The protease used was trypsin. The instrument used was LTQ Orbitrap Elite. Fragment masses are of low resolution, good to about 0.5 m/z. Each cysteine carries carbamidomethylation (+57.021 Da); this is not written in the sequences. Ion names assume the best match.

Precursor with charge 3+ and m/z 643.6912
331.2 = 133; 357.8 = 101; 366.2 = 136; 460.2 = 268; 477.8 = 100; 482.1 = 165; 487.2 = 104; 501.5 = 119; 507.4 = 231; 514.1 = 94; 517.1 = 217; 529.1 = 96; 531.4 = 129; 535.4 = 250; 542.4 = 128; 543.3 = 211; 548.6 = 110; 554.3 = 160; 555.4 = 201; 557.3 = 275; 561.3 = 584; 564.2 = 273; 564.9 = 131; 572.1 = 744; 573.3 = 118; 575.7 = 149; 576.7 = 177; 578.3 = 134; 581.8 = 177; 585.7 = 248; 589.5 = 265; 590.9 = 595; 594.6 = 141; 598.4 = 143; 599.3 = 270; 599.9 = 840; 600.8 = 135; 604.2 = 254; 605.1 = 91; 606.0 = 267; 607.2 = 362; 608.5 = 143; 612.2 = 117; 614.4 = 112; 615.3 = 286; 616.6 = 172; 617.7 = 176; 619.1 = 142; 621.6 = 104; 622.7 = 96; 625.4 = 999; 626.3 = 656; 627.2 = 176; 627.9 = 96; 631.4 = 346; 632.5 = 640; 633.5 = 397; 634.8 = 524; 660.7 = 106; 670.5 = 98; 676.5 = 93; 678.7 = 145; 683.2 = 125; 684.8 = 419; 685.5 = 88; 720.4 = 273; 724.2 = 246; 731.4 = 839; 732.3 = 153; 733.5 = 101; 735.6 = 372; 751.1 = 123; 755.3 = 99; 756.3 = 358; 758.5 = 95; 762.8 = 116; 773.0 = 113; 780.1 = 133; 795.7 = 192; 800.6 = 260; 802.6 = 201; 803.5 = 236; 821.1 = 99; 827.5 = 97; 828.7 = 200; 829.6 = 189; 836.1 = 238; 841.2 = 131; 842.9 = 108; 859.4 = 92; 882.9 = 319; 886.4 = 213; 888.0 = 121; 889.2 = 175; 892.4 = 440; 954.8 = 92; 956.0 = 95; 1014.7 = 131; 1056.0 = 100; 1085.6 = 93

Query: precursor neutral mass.
M = (m/z − 1.00728) × 3 = 1928.052 Da.

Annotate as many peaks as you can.
y3 +ALK 331.2; y5 +TE 561.3; y6 +A 632.5; y7 +V 731.4; b5 557.3; b12++ 599.9; b14++ +VA 684.8; b15++ +T 735.6; b18++ +EAL 892.4; y5-H2O 543.3; y6-NH3 615.3; b12-H2O++ 590.9; y7 13C 732.3

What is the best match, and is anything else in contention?
KVEEAIATGDLAVATEALK
Match confidence: confident
Next best: nothing close

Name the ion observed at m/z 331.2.
The ion at m/z 331.2 is y3, corresponding to the last 3 residues (ALK), charge 1+.